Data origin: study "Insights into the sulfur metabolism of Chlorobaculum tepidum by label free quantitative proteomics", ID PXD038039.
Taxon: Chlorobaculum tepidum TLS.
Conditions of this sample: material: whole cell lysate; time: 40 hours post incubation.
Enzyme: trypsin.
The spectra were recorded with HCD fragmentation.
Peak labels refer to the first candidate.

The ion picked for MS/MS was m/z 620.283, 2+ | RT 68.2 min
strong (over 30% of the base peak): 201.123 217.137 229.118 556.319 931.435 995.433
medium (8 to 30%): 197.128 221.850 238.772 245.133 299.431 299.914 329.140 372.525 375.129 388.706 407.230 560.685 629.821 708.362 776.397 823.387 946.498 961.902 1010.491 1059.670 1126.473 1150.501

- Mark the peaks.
  a2: 217.137
y9: 995.433
y9-CH4SO: 931.435
y3: 407.230
y10: 1126.473
b2: 245.133
y7: 823.387
y6: 708.362

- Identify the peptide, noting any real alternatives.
  LMGDDTAEM(ox)IK (99%)

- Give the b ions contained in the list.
  b2.

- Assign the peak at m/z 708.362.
  For m/z 708.362, the assignment is y6: the last 6 residues (TAEMIK), charge 1+.

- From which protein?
  Transcriptional regulator, putative (CT0903, Q8KDZ1), residues 160 to 170.